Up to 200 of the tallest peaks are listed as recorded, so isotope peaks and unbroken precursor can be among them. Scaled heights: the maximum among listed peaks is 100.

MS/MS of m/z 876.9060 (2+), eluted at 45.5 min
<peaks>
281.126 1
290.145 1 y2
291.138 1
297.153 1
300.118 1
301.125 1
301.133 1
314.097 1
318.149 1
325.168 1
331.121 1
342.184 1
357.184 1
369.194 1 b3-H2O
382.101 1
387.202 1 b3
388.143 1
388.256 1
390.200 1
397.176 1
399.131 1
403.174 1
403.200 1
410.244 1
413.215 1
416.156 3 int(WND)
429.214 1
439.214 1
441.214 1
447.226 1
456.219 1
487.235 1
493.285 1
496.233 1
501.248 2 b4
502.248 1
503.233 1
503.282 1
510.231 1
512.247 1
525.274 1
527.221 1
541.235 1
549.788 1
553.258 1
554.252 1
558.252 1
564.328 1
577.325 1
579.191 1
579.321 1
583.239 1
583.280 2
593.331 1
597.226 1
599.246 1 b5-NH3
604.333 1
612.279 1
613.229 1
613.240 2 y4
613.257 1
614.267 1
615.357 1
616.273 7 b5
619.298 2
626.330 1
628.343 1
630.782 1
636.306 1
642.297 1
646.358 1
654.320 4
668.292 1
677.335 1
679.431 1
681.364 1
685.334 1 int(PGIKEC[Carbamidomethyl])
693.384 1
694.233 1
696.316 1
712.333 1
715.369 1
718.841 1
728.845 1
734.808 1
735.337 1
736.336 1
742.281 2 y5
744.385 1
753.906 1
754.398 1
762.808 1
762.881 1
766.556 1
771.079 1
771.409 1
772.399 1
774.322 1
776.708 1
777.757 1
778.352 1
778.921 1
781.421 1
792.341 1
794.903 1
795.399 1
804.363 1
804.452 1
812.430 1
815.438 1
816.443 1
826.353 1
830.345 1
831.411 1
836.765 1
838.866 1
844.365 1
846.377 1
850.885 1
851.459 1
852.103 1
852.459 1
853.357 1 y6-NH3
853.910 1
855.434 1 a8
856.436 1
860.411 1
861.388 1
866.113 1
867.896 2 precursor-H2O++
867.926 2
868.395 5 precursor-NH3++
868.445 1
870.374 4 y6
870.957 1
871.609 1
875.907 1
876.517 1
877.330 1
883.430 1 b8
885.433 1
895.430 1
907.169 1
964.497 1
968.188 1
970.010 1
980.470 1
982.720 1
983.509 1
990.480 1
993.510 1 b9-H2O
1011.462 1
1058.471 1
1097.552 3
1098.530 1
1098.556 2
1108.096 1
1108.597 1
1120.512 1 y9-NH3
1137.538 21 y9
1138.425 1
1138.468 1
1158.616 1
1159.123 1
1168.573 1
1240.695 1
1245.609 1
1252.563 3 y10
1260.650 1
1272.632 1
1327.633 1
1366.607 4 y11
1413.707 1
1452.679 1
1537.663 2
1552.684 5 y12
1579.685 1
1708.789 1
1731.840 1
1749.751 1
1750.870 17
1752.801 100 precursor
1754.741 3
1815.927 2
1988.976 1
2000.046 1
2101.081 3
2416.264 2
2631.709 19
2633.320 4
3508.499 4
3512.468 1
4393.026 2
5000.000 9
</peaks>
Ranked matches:
- SLWNDPGIKEC[Carbamidomethyl]YDR, probability 99%
PTMs: carbamidomethylation on C11
Molecular formula: C76H113N21O25S
Monoisotopic mass: 1751.7937 Da
Error: +2.1 ppm
Bonds covered: 8 of 13
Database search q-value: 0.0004
Likely also present: QDIDQGEYTVTINEK (2+, m/z 876.92): 390.200 y3, 503.282 y4, 604.333 y5, 804.452 y7

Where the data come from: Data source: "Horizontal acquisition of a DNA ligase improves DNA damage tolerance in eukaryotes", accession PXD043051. The sample was obtained from Adineta vaga. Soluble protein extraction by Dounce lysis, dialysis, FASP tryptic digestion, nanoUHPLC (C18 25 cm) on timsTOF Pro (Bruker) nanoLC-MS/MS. The sample: material: whole animal soluble protein extract. The peptides result from digestion with trypsin. For these measurements the instrument was timsTOF Pro.